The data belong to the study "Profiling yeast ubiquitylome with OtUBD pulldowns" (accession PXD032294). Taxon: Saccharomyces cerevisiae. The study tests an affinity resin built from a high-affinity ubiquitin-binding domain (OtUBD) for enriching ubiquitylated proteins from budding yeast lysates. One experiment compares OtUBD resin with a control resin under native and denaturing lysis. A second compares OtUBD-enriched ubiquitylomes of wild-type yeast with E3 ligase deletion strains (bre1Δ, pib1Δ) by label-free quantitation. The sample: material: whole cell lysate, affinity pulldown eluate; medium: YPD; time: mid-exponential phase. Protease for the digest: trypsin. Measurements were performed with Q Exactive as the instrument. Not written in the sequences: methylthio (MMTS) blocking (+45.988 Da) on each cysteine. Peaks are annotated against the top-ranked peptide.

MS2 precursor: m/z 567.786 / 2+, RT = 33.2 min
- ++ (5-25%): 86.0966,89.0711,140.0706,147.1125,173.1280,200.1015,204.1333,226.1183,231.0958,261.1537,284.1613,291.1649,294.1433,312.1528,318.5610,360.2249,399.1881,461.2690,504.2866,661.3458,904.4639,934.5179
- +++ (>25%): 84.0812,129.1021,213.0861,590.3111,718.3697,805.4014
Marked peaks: 805.4014 (y8) | 213.0861 (b2-H2O) | 129.1021 (y1-H2O) | 718.3697 (y7) | 590.3111 (y5) | 84.0812 (K-NH3 immonium) | 231.0958 (b2) | 261.1537 (y2) | 904.4639 (y9) | 661.3458 (y6) | 312.1528 (b3-H2O) | 147.1125 (y1) | 360.2249 (y3) | 461.2690 (y4) | 399.1881 (b4-H2O)
Putative peptide: ETVSGAETVNK (almost certain, 99%)
PTMs: none; Calculated monoisotopic mass: 1133.5564 Da; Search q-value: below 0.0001; Organism: Saccharomyces cerevisiae; Order not fixed by the main ion series: E1-T2